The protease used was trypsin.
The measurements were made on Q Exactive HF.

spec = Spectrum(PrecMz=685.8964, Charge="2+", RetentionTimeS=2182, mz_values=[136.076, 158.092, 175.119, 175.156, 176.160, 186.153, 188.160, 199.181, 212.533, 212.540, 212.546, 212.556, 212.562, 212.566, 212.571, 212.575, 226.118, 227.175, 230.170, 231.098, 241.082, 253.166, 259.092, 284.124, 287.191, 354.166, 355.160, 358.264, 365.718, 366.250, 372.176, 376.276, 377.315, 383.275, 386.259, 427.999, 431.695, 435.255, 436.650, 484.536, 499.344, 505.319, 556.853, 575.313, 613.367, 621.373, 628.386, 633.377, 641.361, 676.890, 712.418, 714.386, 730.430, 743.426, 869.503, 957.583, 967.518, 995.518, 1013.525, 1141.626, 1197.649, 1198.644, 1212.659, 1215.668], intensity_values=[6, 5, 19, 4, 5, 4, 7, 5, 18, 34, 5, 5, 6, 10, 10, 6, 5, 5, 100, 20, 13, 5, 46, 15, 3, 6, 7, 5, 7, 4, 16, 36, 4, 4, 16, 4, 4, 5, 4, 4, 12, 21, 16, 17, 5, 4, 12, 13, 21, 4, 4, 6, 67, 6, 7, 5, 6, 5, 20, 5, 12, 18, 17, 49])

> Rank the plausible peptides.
{"EELLRPQEK[+229.1629]": 0.99}

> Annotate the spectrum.
376.276 is y1+, 505.319 is y2+, 633.377 is y3+, 730.430 is y4+, 365.718 is y4++, 556.853 is y7++, 621.373 is y8++, 259.092 is b2+, 372.176 is b3+, 641.361 is b5+, 995.518 is b8+, 358.264 is y1-H2O+, 712.418 is y4-H2O+, 869.503 is y5-NH3+, 435.255 is y5-NH3++, 241.082 is b2-H2O+, 354.166 is b3-H2O+, 231.098 is a2+, 613.367 is a5+, 967.518 is a8+, 676.890 is precursor-H2O++, 355.160 is internal-PQE, 383.275 is internal-LLR, 230.170 is intact tag

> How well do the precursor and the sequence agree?
Theoretical m/z = 685.8957, thus error = +1.0 ppm.

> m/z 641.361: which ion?
The peak at m/z 641.361 comes from b5+, that is, the first 5 residues (EELLR), charge 1+.

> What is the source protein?
Na(+)/H(+) exchange regulatory cofactor NHE-RF1 (Nherf1, P70441), residues 108 to 116 (other genes whose proteins hold it: 1).